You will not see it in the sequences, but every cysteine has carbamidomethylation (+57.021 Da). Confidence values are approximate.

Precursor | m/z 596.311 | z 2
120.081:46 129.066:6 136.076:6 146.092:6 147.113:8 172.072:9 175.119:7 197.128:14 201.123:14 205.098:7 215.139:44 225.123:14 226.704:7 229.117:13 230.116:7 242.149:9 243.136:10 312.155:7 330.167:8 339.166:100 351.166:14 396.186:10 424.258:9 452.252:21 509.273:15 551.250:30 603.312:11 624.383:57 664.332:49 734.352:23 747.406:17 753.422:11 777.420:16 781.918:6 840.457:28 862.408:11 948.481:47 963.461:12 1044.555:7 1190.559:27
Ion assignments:
imm F: 120.081
y1: 175.119
b2: 205.098
y6: 624.383
y7: 753.422
y8: 840.457
y10: 1044.555
Best candidate: FGFSEPLAAPR (prob. 0.95)
Molecular formula: C56H82N14O15
Calculated monoisotopic mass: 1190.6084 Da
Intensity explained: 21%
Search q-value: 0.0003
Measured neutral mass: 1190.607 Da
Specificity: one end was not made by the enzyme
Probable co-eluting peptide: EIGNIISDAMK (2+), giving y1 147.113, b2 243.136, y5 551.250, y6 664.332, y7 777.420, y9 948.481

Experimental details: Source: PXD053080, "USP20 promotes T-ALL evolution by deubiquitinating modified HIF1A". Source organism: Homo sapiens. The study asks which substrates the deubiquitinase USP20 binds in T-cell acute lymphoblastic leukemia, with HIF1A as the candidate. Conditions of this sample: material: cell lysate immunoprecipitate; genotype: USP20-Flag overexpression; treatment: anti-Flag (USP20-Flag) pull-down. Digest: trypsin. Instrument for these spectra: Orbitrap Exploris 480. Fragments with a clear isotope pattern were recalculated as singly charged ions.